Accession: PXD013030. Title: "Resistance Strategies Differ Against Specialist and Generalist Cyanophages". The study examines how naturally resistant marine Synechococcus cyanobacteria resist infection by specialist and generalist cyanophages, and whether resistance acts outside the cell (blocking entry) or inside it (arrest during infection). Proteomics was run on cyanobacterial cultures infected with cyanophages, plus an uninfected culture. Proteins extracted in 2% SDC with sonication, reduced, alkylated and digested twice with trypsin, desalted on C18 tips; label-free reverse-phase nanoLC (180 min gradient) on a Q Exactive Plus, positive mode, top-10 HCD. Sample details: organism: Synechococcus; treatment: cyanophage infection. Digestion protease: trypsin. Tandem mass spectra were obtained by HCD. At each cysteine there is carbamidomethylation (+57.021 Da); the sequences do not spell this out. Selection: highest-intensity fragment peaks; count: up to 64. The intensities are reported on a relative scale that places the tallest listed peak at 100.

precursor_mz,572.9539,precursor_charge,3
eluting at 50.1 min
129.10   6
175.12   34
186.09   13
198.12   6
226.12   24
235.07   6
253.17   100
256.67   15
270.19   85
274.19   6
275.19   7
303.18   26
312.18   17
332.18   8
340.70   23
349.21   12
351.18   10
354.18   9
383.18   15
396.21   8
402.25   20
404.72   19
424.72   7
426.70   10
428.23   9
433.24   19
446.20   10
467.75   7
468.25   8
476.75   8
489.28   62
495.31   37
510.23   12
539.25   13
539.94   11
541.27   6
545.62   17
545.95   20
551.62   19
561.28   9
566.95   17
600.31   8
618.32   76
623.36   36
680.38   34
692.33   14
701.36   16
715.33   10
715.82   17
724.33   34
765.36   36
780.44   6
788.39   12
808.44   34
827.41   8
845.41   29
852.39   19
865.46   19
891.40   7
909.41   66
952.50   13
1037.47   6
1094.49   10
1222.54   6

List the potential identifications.
LRPQQGQGSM(ox)ESVQR [0.99]

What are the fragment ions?
253.17: b2-NH3, 270.19: b2, 618.32: y5, 909.41: y8, 489.28: y4, 495.31: b4, 765.36: y6, 623.36: b5, 724.33: y13 2+, 808.44: b7, 175.12: y1, 680.38: b6, 845.41: y8-CH4SO, 303.18: y2, 226.12: internal-PQ, 340.70: b6 2+, 402.25: y3, 404.72: b7 2+, 865.46: b8, 433.24: b8 2+, 852.39: y7, 551.62: precursor-CH4SO 3+, 715.82: y13-NH3 2+, 566.95: precursor-H2O 3+, 312.18: b5 2+, 701.36: y6-CH4SO, 383.18: y6 2+, 692.33: y13-CH4SO 2+, 952.50: b9, 186.09: internal-QG, 539.25: internal-PQQGQ, 510.23: y9-H2O 2+, 788.39: y7-CH4SO, 1094.49: y10, 351.18: y6-CH4SO 2+, 446.20: y8-H2O 2+, 715.33: y13-H2O 2+, 426.70: y7 2+, 354.18: internal-PQQ, 600.31: y5-H2O, 396.21: b7-NH3 2+, 332.18: b6-NH3 2+, 476.75: b9 2+, 468.25: b9-H2O 2+ isotope, 891.40: y8-H2O, 467.75: b9-H2O 2+, 424.72: b8-NH3 2+, 780.44: a7, 1037.47: y9, 541.27: b10-H2O 2+, 235.07: internal-SM(ox), 198.12: internal-PQ-CO

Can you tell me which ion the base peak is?
Assignment for m/z 253.17: b2-NH3, i.e. the first 2 residues (LR), charge 1+ after loss of ammonia.

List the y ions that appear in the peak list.
y1, y2, y3, y4, y5, y6, y7, y8, y9, y10 and y13.

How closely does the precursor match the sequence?
By calculation the m/z is 572.9530, which means an error of +1.5 ppm.